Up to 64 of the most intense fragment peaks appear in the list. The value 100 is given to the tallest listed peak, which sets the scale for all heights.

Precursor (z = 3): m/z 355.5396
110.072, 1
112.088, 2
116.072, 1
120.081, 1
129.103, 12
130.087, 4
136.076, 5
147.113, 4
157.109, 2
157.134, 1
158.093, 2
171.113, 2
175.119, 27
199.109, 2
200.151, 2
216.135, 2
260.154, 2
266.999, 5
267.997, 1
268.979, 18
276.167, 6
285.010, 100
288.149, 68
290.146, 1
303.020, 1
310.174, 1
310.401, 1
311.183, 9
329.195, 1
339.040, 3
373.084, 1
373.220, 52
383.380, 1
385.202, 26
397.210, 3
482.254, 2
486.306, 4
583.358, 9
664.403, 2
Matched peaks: 112.09 [R-NH3 immonium], 157.11 [y1-H2O], 158.09 [y1-NH3], 175.12 [y1], 276.17 [y2], 373.22 [y3], 385.20 [b2], 482.25 [b3], 486.31 [y4], 583.36 [y5]
Potential peptides:
- (+42.01)-RWPPLPTR (prob. 0.99)
Mods: acetylation on the N-terminus
Chemical formula: C50H77N15O11
Monoisotopic mass: 1063.5927 Da
Precursor mass error: +4.0 ppm
Cleavages seen: 6 of 7
Protein: Inactive polyglycylase TTLL10 (TTLL10, Q6ZVT0)
Precursor neutral mass: 1063.597 Da
Order taken from the database: R1-W2

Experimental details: The sample was prepared from Homo sapiens. Proteins were proteolysed with trypsin. The data were collected using HCD fragmentation.